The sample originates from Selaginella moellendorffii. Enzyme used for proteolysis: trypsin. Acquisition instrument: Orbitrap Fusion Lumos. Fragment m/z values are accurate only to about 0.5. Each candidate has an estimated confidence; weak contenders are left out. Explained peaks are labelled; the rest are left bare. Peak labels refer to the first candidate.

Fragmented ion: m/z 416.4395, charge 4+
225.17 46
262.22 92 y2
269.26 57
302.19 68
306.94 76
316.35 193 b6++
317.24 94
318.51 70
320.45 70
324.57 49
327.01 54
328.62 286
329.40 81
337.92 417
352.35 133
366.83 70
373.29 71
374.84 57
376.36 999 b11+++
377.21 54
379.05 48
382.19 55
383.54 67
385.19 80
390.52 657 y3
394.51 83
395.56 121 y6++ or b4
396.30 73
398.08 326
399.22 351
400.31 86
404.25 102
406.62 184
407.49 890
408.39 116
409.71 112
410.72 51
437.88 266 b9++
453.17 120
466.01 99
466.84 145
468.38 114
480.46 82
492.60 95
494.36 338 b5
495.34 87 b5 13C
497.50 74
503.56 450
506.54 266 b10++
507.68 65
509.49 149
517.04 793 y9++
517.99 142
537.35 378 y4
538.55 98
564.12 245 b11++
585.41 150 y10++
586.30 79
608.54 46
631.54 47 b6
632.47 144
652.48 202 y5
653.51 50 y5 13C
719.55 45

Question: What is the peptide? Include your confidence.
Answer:
#1 HEGAVHGGEHDFQSR: 99%

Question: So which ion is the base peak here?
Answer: The ion at m/z 376.36 is b11+++, corresponding to the first 11 residues (HEGAVHGGEHD), charge 3+.

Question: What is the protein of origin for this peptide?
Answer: Uncharacterized protein (SELMODRAFT_438802, D8QZJ4), residues 113 to 127; number of other genes with the same peptide: 1.

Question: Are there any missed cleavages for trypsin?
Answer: No missed sites.

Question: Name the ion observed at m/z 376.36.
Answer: Assignment for m/z 376.36: b11+++, i.e. the first 11 residues (HEGAVHGGEHD), charge 3+.